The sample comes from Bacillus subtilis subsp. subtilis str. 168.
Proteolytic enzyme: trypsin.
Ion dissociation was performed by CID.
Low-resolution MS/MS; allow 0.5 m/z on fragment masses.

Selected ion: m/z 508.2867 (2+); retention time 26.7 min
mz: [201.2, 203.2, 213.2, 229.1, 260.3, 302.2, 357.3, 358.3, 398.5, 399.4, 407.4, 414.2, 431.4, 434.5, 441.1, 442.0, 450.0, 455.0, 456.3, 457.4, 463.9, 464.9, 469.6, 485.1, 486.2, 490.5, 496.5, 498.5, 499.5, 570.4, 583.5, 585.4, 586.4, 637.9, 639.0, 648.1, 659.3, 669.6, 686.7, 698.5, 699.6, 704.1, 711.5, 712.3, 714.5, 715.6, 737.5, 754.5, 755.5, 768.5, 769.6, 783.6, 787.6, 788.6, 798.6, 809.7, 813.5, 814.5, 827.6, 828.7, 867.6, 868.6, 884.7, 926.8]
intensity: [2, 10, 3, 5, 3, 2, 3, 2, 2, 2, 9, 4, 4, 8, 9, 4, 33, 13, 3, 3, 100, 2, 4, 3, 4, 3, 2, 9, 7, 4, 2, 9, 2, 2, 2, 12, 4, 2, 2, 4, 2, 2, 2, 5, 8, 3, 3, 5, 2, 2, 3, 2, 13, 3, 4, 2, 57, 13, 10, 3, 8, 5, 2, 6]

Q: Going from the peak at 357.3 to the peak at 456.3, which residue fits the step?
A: The difference is 99.0, which corresponds to valine (V), residue mass 99.1.

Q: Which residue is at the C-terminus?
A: Alanine (A)

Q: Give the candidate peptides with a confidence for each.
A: VEKVEEVLA
Reliability: 0.99

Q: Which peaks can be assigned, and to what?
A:
m/z 201.2: a2
m/z 203.2: y2
m/z 357.3: b3
m/z 407.4: b7^2+
m/z 431.4: y4
m/z 450.0: y8-H2O^2+
m/z 455.0: b8-H2O^2+
m/z 456.3: b4
m/z 463.9: b8^2+
m/z 585.4: b5
m/z 586.4: b5 M+1
m/z 714.5: b6
m/z 715.6: b6 M+1
m/z 769.6: y7-H2O
m/z 787.6: y7
m/z 788.6: y7 M+1
m/z 813.5: b7
m/z 814.5: b7 M+1

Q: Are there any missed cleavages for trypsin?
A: Cleavage did not occur after K3; the total is 1.

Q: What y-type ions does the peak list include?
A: y2, y4 and y7.

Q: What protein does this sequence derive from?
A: Large ribosomal subunit protein uL4 (rplD, P42921), residues 199 to 207.

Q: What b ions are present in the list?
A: b3, b4, b5, b6, b7 and b8.